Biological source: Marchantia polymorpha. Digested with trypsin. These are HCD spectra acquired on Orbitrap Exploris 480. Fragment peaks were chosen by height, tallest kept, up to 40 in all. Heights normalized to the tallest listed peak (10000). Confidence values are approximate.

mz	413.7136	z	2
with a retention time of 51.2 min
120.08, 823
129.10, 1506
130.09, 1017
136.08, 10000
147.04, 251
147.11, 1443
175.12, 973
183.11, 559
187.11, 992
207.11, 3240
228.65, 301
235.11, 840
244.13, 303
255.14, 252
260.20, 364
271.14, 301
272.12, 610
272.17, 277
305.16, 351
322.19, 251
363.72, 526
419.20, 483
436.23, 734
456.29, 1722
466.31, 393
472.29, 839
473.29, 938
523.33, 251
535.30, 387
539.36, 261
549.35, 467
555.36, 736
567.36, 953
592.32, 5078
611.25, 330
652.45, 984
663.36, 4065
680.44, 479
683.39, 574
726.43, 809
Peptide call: YAGVNFR [0.99]
PTMs: none
Monoisotopic mass: 825.4133 Da
Error: -0.8 ppm
Explained intensity: 60%
Cleavages seen: 6 of 6
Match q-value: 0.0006
Interpreted peaks:
175.12 → y1
322.19 → y2
436.23 → y3
535.30 → y4
592.32 → y5
663.36 → y6
235.11 → b2
305.16 → y2-NH3
419.20 → y3-NH3
207.11 → a2
271.14 → int GVN
120.08 → F immonium
136.08 → Y immonium